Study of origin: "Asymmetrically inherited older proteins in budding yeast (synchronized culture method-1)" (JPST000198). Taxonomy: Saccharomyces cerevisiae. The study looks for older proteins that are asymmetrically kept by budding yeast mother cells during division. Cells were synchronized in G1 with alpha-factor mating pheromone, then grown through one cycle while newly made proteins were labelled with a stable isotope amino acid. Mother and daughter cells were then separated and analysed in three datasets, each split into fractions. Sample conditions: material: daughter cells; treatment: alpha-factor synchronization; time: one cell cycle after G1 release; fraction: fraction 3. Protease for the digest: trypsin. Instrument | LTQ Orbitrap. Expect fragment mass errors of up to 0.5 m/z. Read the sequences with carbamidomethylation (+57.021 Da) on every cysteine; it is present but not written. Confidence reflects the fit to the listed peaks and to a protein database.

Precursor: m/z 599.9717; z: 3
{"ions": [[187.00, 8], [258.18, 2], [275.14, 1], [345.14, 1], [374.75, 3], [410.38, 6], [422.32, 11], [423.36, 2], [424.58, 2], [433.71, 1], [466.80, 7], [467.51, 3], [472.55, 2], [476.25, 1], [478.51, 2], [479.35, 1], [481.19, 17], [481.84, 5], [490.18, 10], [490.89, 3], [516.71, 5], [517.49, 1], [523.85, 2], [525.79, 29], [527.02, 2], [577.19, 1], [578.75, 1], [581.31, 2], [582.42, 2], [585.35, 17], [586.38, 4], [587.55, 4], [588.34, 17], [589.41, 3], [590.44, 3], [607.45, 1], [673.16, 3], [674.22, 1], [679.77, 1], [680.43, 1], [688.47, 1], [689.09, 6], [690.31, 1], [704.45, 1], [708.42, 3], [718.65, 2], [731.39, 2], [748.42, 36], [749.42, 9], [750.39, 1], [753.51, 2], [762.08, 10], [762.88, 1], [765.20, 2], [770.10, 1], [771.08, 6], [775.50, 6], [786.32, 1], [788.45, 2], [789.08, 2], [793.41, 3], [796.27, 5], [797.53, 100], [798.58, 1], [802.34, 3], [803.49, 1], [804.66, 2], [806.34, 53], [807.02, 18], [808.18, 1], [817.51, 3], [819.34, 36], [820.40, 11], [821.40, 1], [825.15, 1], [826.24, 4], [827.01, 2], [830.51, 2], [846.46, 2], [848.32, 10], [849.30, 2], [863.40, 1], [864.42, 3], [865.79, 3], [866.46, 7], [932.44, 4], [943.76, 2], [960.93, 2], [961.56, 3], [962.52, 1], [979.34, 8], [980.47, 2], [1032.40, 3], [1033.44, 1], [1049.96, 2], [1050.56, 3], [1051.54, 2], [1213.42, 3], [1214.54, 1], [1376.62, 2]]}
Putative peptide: EQYQAISLVNYNVEK
Confidence in the match: about even, 55%
Competing matches: -
Identified fragments:
  748.42 y6-H2O
  481.19 y8-H2O++ or y8-NH3++
  762.08 b13++ or y13-H2O++
  848.32 y7-NH3
  490.18 y8++
  749.42 y6-H2O 13C
  771.08 y13++
  516.71 b9++
  817.51 b14-H2O++
  802.34 b7-H2O
  467.51 b8++
  1032.40 b9
  849.30 y7-NH3 13C
  1033.44 b9 13C
  803.49 b7-H2O 13C